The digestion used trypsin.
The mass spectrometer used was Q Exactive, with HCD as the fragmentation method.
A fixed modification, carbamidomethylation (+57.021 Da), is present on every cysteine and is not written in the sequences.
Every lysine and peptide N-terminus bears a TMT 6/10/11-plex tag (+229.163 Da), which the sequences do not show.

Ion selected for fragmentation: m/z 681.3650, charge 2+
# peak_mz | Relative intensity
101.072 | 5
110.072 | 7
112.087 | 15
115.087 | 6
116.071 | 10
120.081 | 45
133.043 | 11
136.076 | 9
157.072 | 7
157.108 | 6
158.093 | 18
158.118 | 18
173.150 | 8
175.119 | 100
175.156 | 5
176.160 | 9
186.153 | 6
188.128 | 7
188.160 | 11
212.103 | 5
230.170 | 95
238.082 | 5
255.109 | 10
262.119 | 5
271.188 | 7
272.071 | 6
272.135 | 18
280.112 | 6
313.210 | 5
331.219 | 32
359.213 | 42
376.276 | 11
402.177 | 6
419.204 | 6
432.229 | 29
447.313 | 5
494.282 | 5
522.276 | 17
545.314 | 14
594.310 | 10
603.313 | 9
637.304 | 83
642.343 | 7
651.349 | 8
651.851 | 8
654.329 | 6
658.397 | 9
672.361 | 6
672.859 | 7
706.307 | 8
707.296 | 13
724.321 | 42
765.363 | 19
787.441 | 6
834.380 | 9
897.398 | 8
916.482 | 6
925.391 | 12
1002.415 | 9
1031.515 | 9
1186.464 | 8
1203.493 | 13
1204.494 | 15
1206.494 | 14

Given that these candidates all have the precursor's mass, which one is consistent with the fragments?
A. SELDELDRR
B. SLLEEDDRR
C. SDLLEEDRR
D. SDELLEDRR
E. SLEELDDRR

C fits best. Compare the matched b and y ions: 5 for A, 5 for B, 9 for C, 7 for D and 5 for E.

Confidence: 99%
Ions assigned: y1 (175.119), intact tag (230.170), y2 (331.219), b2 (432.229), y1-NH3 (158.093), R-NH3 immonium (112.087), b3 (545.314), b8^2+ (594.310), b7 (1031.515), b4 (658.397), p-NH3^2+ (672.859), y1-H2O (157.108), b5 (787.441), p-H2O^2+ (672.361), b6 (916.482), y2-H2O (313.210)
Further peaks fit a co-eluting peptide: EYDQCFNR, 2+, precursor 680.81. Ions: b2 (522.276), b3 (637.304), y5 (724.321), b4 (765.363), b5 (925.391), y7 (1002.415)